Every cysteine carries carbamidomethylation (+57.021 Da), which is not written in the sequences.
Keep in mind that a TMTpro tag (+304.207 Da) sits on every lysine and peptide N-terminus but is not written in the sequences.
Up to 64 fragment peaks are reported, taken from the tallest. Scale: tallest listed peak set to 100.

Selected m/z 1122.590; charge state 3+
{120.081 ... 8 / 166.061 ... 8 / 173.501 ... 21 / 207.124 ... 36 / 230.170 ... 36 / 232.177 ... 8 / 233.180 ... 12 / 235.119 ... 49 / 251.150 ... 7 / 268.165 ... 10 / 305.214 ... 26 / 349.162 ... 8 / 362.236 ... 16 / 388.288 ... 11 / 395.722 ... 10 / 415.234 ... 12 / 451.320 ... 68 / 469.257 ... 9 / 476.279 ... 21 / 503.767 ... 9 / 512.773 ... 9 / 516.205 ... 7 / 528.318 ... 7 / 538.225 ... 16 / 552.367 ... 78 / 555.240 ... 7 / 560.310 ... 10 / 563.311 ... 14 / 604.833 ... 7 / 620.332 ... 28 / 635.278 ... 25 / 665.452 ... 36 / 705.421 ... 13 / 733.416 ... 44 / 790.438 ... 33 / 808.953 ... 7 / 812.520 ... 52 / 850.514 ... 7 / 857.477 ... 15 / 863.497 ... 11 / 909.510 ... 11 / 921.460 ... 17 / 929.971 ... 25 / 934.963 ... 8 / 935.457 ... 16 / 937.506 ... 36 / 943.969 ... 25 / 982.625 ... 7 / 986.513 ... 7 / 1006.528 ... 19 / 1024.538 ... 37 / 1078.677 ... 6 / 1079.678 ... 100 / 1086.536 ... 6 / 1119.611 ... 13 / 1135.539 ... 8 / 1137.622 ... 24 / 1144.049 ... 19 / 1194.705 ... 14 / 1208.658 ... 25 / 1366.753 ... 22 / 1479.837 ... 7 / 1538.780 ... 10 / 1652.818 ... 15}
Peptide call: GNSGLGFSIAGGTDNPHIGDDPGIFITK 99%
Modifications: only the fixed ones; Elemental formula: C137[13C]14H235N35[15N]4O47; Bonds covered: 22 of 27; Organism: Rattus norvegicus
Peak identities:
120.081,imm. F
207.124,internal PH-CO
235.119,internal PH
251.150,internal HI
268.165,internal PGI
305.214,cleaved tag
349.162,internal NPH
362.236,b1
415.234,internal PGIF
451.320,y1
476.279,b2
528.318,internal PGIFI
552.367,y2
563.311,b3
620.332,b4
635.278,internal PHIGDD
665.452,y3
705.421,a5
733.416,b5
790.438,b6
808.953,y12^2+
812.520,y4
857.477,y13^2+
909.510,a7
934.963,b17-H2O^2+
935.457,b17-NH3^2+
937.506,b7
943.969,b17^2+
982.625,y6
1006.528,b8-H2O
1024.538,b8
1079.678,y7
1086.536,b20^2+
1119.611,b9-H2O
1135.539,b21-NH3^2+
1137.622,b9
1144.049,b21^2+
1194.705,y8
1208.658,b10
1366.753,y10
1479.837,y11
1538.780,b14
1652.818,b15

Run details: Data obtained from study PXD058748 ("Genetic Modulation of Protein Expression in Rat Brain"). The sample material stems from Rattus norvegicus. Recorded for this sample: material: whole brain. Digested with trypsin. The mass spectrometer used was Orbitrap Fusion, with HCD as the fragmentation method.